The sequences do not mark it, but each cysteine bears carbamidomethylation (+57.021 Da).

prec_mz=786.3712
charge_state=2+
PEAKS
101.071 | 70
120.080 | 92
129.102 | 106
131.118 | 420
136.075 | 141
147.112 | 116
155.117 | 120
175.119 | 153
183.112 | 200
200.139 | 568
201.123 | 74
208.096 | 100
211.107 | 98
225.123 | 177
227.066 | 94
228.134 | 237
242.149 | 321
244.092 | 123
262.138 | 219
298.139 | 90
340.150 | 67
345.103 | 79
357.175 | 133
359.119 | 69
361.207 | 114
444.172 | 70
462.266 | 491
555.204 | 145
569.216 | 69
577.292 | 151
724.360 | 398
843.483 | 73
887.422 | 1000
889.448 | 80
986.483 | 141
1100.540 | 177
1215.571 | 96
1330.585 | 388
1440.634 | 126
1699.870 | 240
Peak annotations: imm(Q) at 101.071, imm(F) at 120.080, imm(Y) at 136.075, y1 at 175.119, SL-H2O internal at 183.112, SL internal at 201.123, b2-NH3 at 225.123, b2 at 242.149, QD internal at 244.092, b3-NH3 at 340.150, DDN internal at 345.103, b3 at 357.175, QDD internal at 359.119, DDNV internal at 444.172, y4 at 462.266, b5-NH3 at 569.216, y5 at 577.292, y6 at 724.360, y7 at 887.422, y8 at 986.483, y9 at 1100.540, y10 at 1215.571, y11 at 1330.585, y12-H2O at 1440.634
Assignment: IQDDNVYFDSLSR (almost certain)
Modifications: none
Theoretical neutral mass: 1570.7264 Da
Backbone bonds with an ion: 9 of 12
Measured neutral mass: 1570.728 Da

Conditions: Digestion protease: trypsin. The mass spectrometer was Q Exactive. The peak lists were processed by MaxQuant, which moves fragments of known charge to their 1+ m/z.